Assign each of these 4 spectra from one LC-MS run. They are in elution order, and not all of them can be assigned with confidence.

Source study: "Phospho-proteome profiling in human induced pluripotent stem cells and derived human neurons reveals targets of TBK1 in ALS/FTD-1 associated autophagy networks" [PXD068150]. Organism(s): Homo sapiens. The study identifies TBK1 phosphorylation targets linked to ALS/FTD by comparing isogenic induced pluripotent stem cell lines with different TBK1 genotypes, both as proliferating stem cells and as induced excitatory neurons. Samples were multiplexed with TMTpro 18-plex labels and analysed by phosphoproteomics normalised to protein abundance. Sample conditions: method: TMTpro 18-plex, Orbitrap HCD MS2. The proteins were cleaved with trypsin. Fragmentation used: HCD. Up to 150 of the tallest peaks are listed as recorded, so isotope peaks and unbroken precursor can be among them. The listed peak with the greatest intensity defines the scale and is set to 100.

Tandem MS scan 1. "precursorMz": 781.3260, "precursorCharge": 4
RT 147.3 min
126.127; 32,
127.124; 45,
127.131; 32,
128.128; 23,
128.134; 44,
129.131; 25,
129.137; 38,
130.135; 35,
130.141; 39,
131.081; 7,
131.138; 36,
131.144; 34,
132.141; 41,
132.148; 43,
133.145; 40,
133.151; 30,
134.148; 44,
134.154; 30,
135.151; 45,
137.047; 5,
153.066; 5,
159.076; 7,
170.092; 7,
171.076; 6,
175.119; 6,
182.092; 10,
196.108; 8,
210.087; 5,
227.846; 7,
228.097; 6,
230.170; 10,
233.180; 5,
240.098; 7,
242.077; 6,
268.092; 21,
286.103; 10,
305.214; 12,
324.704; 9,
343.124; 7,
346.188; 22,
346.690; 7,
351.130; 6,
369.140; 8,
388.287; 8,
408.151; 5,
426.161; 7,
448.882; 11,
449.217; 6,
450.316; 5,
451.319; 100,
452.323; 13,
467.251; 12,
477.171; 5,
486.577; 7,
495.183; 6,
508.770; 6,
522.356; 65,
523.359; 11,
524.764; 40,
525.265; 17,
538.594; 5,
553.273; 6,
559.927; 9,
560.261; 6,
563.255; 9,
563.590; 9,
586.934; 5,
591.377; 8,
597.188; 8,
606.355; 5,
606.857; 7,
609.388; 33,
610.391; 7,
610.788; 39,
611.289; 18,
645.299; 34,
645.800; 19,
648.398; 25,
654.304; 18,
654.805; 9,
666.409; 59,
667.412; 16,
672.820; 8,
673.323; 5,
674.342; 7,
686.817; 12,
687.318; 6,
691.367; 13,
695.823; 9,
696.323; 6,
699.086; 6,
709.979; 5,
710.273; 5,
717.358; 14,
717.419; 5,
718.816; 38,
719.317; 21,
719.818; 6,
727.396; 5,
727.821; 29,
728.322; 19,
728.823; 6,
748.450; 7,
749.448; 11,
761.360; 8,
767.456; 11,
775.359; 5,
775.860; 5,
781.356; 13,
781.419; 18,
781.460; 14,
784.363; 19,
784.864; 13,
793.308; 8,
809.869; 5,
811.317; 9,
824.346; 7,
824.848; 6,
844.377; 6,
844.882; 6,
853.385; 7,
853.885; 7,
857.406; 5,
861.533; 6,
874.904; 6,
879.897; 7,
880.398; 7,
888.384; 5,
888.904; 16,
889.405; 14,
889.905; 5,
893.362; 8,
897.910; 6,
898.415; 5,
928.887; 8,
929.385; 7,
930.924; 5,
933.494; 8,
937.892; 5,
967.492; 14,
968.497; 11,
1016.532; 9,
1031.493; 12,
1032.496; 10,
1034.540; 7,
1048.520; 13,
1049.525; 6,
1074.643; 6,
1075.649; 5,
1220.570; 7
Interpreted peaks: 451.319 (y1) | 522.356 (y2) | 609.388 (y3) | 666.409 (y4) | 767.456 (y5) | 691.367 (b3) | 346.188 (b3++) | 933.494 (b5) | 467.251 (b5++) | 1048.520 (b6) | 524.764 (b6++) | 553.273 (b7++) | 1220.570 (b8) | 610.788 (b8++) | 654.304 (b9++) | 727.821 (b10++) | 784.363 (b11++) | 591.377 (y3-H2O) | 648.398 (y4-H2O) | 324.704 (y4-H2O++) | 749.448 (y5-H2O) | 674.342 (b3-NH3) | 1031.493 (b6-NH3) | 645.299 (b9-H2O++) | 718.816 (b10-H2O++) | 775.359 (b11-H2O++) | 897.910 (b14-H3PO4++) | 937.892 (b14-H2O++) | 131.081 (int. TG-CO) | 159.076 (int. TG) | 305.214 (cleaved tag) | 126.127 (reporter ion) | 127.124 (reporter ion) | 127.131 (reporter ion) | 128.128 (reporter ion) | 128.134 (reporter ion) | 129.131 (reporter ion) | 129.137 (reporter ion) | 130.135 (reporter ion) | 130.141 (reporter ion) | 131.138 (reporter ion) | 131.144 (reporter ion) | 132.141 (reporter ion) | 132.148 (reporter ion) | 133.145 (reporter ion) | 133.151 (reporter ion) | 134.148 (reporter ion) | 134.154 (reporter ion) | 135.151 (reporter ion) | 346.690 (b3++ 13C) | 452.323 (y1 13C) | 523.359 (y2 13C) | 525.265 (b6++ 13C) | 610.391 (y3 13C) | 611.289 (b8++ 13C) | 645.800 (b9-H2O++ 13C) | 654.805 (b9++ 13C) | 667.412 (y4 13C) | 719.317 (b10-H2O++ 13C) | 719.818 (b10-H2O++ 13C2) | 728.322 (b10++ 13C) | 728.823 (b10++ 13C2) | 775.860 (b11-H2O++ 13C) | 784.864 (b11++ 13C) | 898.415 (b14-H3PO4++ 13C) | 1032.496 (b6-NH3 13C) | 1049.525 (b6 13C)
Leading candidate: (tmtpro)-RDDIEDGDSM(ox)ISS(ph)AT(ph)S(ph)DTGSAK(tmtpro) [0.10]; alternatively (tmtpro)-RDDIEDGDS(ph)M(ox)ISS(ph)ATS(ph)DTGSAK(tmtpro) [0.10]; alternatively (tmtpro)-RDDIEDGDS(ph)M(ox)ISS(ph)AT(ph)SDTGSAK(tmtpro) [0.10]; alternatively (tmtpro)-RDDIEDGDSM(ox)IS(ph)S(ph)ATS(ph)DTGSAK(tmtpro) [0.10]
The fragments leave the site open.

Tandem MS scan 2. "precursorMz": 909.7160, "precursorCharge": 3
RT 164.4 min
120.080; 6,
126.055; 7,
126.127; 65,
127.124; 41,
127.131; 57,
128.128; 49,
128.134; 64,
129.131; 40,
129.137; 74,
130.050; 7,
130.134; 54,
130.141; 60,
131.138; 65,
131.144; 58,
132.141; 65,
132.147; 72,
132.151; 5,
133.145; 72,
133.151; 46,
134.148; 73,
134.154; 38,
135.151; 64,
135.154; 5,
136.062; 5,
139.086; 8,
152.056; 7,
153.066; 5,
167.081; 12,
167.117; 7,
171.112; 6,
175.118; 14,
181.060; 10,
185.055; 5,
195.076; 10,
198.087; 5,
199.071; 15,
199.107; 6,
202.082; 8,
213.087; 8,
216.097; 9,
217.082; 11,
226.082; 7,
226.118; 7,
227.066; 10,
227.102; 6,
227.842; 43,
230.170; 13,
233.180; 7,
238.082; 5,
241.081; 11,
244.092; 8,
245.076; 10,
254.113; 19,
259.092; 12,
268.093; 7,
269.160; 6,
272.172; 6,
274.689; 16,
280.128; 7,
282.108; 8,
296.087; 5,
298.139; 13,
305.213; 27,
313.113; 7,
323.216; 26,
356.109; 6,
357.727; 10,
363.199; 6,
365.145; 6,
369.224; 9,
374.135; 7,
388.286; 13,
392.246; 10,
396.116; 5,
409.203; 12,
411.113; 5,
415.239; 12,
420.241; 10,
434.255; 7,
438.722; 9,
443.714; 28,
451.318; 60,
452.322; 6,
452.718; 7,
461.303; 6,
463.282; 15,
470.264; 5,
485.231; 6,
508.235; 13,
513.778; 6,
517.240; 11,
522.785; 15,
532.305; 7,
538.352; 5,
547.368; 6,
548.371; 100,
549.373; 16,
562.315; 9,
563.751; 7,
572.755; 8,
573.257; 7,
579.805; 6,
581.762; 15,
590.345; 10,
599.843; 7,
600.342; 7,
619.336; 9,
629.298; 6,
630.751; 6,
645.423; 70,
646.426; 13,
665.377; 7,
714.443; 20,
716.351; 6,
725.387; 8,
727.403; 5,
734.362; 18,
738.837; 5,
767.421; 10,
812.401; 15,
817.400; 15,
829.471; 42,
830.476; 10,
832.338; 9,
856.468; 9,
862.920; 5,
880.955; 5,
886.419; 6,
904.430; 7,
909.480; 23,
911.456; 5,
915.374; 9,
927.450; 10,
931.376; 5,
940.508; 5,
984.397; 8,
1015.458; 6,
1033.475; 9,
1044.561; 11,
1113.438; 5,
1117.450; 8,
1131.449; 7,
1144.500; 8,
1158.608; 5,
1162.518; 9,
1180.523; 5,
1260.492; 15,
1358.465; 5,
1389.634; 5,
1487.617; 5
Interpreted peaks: 451.318 (y1) | 548.371 (y2) | 274.689 (y2++) | 645.423 (y3) | 323.216 (y3++) | 927.450 (y5) | 392.246 (b1) | 463.282 (b2) | 832.338 (b5) | 1358.465 (b9) | 714.443 (y4-H3PO4) | 357.727 (y4-H3PO4++) | 829.471 (y5-H3PO4) | 415.239 (y5-H3PO4++) | 1044.561 (y7-H3PO4) | 522.785 (y7-H3PO4++) | 1158.608 (y8-H3PO4) | 579.805 (y8-H3PO4++) | 532.305 (b3-H3PO4) | 619.336 (b4-H3PO4) | 734.362 (b5-H3PO4) | 915.374 (b6-H3PO4) | 1131.449 (b8-H3PO4) | 1260.492 (b9-H3PO4) | 1487.617 (b11-H3PO4) | 305.213 (cleaved tag) | 126.127 (reporter ion) | 127.124 (reporter ion) | 127.131 (reporter ion) | 128.128 (reporter ion) | 128.134 (reporter ion) | 129.131 (reporter ion) | 129.137 (reporter ion) | 130.134 (reporter ion) | 130.141 (reporter ion) | 131.138 (reporter ion) | 131.144 (reporter ion) | 132.141 (reporter ion) | 132.147 (reporter ion) | 132.151 (reporter ion) | 133.145 (reporter ion) | 133.151 (reporter ion) | 134.148 (reporter ion) | 134.154 (reporter ion) | 135.151 (reporter ion) | 135.154 (reporter ion) | 452.322 (y1 13C) | 549.373 (y2 13C) | 646.426 (y3 13C) | 830.476 (y5-H3PO4 13C)
Leading candidate: (tmtpro)-SAS(ph)SDT(ph)SEELNSQDS(ph)PPK(tmtpro) [0.45]; alternatively (tmtpro)-SAS(ph)SDTS(ph)EELNSQDS(ph)PPK(tmtpro) [0.20]; alternatively (tmtpro)-SASS(ph)DT(ph)SEELNSQDS(ph)PPK(tmtpro) [0.20]; alternatively (tmtpro)-SASS(ph)DTS(ph)EELNSQDS(ph)PPK(tmtpro) [0.10]
The fragments leave the site open.

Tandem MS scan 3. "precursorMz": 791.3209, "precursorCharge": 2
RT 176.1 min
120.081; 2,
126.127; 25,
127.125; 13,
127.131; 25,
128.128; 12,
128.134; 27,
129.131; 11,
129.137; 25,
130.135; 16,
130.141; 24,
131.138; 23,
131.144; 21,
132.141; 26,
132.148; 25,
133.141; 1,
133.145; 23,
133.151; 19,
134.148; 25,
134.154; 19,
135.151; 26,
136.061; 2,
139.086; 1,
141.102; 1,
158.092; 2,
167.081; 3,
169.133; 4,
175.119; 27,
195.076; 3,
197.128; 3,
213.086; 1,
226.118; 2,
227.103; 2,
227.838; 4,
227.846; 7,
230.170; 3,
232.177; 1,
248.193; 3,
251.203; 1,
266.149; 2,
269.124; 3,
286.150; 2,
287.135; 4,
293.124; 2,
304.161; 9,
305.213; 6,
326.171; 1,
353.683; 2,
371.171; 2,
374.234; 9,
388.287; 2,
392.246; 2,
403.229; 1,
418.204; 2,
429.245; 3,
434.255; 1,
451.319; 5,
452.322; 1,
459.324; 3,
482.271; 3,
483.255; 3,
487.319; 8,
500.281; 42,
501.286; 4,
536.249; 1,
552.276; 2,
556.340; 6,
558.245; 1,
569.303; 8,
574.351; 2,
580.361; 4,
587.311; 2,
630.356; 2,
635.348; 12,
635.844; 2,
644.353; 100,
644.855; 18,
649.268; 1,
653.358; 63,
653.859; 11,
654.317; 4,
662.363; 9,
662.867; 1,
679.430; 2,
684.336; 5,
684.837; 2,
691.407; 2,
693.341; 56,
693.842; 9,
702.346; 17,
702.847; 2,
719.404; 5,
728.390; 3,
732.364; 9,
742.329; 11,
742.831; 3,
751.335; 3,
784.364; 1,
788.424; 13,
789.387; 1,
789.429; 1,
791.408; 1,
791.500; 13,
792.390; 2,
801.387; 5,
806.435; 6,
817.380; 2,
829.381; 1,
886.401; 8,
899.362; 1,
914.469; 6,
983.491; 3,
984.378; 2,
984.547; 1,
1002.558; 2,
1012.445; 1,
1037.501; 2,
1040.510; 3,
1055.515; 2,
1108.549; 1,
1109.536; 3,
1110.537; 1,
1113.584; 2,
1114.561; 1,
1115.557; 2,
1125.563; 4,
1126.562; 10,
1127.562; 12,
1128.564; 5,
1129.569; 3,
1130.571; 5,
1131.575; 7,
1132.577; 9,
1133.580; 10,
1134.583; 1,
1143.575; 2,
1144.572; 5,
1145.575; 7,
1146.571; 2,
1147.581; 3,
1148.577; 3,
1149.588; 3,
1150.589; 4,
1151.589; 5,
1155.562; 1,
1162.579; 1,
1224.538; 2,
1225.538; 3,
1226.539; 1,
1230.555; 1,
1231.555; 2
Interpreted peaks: 175.119 (y1) | 304.161 (y2) | 403.229 (y3) | 500.281 (y4) | 158.092 (y1-NH3) | 286.150 (y2-H2O) | 287.135 (y2-NH3) | 482.271 (y4-H2O) | 483.255 (y4-NH3) | 569.303 (y5-H3PO4) | 649.268 (y5-H2O) | 732.364 (y6-H3PO4) | 899.362 (y7-H3PO4) | 1012.445 (y8-H3PO4) | 487.319 (b2-H3PO4) | 654.317 (b3-H3PO4) | 817.380 (b4-H3PO4) | 984.378 (b5-H3PO4) | 742.329 (p-H3PO4++) | 326.171 (int. PVE) | 305.213 (cleaved tag) | 126.127 (reporter ion) | 127.125 (reporter ion) | 127.131 (reporter ion) | 128.128 (reporter ion) | 128.134 (reporter ion) | 129.131 (reporter ion) | 129.137 (reporter ion) | 130.135 (reporter ion) | 130.141 (reporter ion) | 131.138 (reporter ion) | 131.144 (reporter ion) | 132.141 (reporter ion) | 132.148 (reporter ion) | 133.141 (reporter ion) | 133.145 (reporter ion) | 133.151 (reporter ion) | 134.148 (reporter ion) | 134.154 (reporter ion) | 135.151 (reporter ion) | 501.286 (y4 13C) | 742.831 (p-H3PO4++ 13C)
Leading candidate: (tmtpro)-S(ph)LS(ph)YS(ph)PVER [0.80]; alternatively (tmtpro)-S(ph)LSY(ph)S(ph)PVER [0.15]
The fragments leave the site open.

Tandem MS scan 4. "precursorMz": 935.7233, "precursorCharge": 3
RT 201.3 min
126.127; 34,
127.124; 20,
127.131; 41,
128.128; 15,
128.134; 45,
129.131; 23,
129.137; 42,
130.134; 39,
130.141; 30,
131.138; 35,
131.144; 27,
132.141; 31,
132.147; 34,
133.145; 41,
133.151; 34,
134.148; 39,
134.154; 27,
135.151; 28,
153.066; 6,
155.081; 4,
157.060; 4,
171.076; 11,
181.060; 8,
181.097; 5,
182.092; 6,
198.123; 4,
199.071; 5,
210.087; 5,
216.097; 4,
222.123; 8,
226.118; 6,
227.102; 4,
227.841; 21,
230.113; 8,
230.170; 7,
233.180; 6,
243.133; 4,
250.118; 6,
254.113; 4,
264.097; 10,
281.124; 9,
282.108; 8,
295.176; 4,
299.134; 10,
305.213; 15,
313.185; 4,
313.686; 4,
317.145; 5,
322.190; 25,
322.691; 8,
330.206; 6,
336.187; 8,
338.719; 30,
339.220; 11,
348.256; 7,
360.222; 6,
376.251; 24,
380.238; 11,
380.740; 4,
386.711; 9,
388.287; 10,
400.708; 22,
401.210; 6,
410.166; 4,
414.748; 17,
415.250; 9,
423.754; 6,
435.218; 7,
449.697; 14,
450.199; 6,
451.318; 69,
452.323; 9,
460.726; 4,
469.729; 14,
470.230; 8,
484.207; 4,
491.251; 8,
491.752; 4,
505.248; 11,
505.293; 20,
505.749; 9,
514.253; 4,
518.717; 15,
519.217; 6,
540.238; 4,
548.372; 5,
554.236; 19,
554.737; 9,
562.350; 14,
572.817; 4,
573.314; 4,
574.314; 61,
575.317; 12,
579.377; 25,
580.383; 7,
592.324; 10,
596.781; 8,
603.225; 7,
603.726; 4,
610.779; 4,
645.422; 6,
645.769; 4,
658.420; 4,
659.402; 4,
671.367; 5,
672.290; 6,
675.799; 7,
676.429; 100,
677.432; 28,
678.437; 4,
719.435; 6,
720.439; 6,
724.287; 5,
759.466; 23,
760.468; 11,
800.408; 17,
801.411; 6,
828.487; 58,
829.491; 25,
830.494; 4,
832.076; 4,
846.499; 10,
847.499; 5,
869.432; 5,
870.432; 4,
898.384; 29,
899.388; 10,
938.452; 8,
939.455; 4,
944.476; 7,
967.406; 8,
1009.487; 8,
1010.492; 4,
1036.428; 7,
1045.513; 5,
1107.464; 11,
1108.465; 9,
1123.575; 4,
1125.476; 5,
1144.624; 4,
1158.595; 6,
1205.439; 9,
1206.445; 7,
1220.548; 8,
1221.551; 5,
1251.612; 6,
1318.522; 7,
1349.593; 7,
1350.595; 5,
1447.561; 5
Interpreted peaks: 451.318 (y1) | 579.377 (y2) | 676.429 (y3) | 338.719 (y3++) | 944.476 (y5) | 376.251 (b1) | 505.293 (b2) | 672.290 (b3) | 898.384 (b5) | 562.350 (y2-NH3) | 658.420 (y3-H2O) | 659.402 (y3-NH3) | 330.206 (y3-NH3++) | 759.466 (y4-H3PO4) | 380.238 (y4-H3PO4++) | 846.499 (y5-H3PO4) | 423.754 (y5-H3PO4++) | 574.314 (b3-H3PO4) | 671.367 (b4-H3PO4) | 800.408 (b5-H3PO4) | 967.406 (b6-H3PO4) | 1205.439 (b8-H3PO4) | 1318.522 (b9-H3PO4) | 1447.561 (b10-H3PO4) | 348.256 (a1) | 198.123 (int. PQ-CO) | 216.097 (int. QS) | 226.118 (int. PQ) | 227.102 (int. PE) | 230.113 (int. TQ) | 243.133 (int. IE) | 299.134 (int. STQ-H2O) | 317.145 (int. STQ) | 305.213 (cleaved tag) | 126.127 (reporter ion) | 127.124 (reporter ion) | 127.131 (reporter ion) | 128.128 (reporter ion) | 128.134 (reporter ion) | 129.131 (reporter ion) | 129.137 (reporter ion) | 130.134 (reporter ion) | 130.141 (reporter ion) | 131.138 (reporter ion) | 131.144 (reporter ion) | 132.141 (reporter ion) | 132.147 (reporter ion) | 133.145 (reporter ion) | 133.151 (reporter ion) | 134.148 (reporter ion) | 134.154 (reporter ion) | 135.151 (reporter ion) | 339.220 (y3++ 13C) | 380.740 (y4-H3PO4++ 13C) | 452.323 (y1 13C) | 575.317 (b3-H3PO4 13C) | 580.383 (y2 13C) | 677.432 (y3 13C) | 678.437 (y3 13C2) | 760.468 (y4-H3PO4 13C) | 801.411 (b5-H3PO4 13C) | 847.499 (y5-H3PO4 13C) | 899.388 (b5 13C) | 1206.445 (b8-H3PO4 13C)
Leading candidate: (tmtpro)-AES(ph)PES(ph)S(ph)AIESTQST(ph)PQK(tmtpro) [0.95]
Modified residues: a TMTpro tag on the N-terminus, phosphorylation on S3, phosphorylation on S6, phosphorylation on S7, phosphorylation on T15 and a TMTpro tag on K18
Mass error: -0.5 ppm
Share of listed intensity explained: 64%